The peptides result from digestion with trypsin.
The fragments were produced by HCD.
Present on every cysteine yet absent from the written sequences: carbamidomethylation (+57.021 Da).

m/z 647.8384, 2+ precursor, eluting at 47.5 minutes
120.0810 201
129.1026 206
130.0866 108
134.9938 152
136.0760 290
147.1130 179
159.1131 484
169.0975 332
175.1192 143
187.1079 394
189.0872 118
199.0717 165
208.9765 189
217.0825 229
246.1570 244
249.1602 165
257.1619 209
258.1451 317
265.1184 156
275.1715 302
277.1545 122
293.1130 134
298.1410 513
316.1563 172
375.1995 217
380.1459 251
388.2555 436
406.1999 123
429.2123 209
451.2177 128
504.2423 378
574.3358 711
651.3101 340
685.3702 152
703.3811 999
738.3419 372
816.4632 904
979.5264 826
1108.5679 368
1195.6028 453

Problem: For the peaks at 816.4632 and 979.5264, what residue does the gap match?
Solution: Delta = 163.0632; match: tyrosine (Y) (residue mass 163.0633).

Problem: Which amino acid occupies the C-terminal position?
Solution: Lysine, i.e. K.

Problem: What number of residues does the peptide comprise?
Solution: 10 amino acid residues.

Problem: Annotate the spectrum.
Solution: y1-H2O (129.1026), y1-NH3 (130.0866), imm Y (136.0760), y1 (147.1130), a2 (159.1131), b2-H2O (169.0975), b2 (187.1079), internal SQ[Deamidated]-CO (189.0872), internal SQ[Deamidated]-H2O (199.0717), internal SQ[Deamidated] (217.0825), internal YI-CO (249.1602), y2-H2O (257.1619), y2-NH3 (258.1451), internal Q[Deamidated]Y-CO (265.1184), y2 (275.1715), internal YI (277.1545), internal Q[Deamidated]Y (293.1130), b3-H2O (298.1410), internal SQ[Deamidated]Y (380.1459), y3 (388.2555), internal Q[Deamidated]YI (406.1999), internal IEW (429.2123), y4 (574.3358), y5-H2O (685.3702), y5 (703.3811), y6 (816.4632), y7 (979.5264), y8 (1108.5679), y9 (1195.6028)

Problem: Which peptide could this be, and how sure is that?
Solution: VSQ[Deamidated]YIEWLQK (secure, 99%)

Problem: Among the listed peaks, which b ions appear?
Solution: b2.

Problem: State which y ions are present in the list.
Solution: y1, y2, y3, y4, y5, y6, y7, y8 and y9.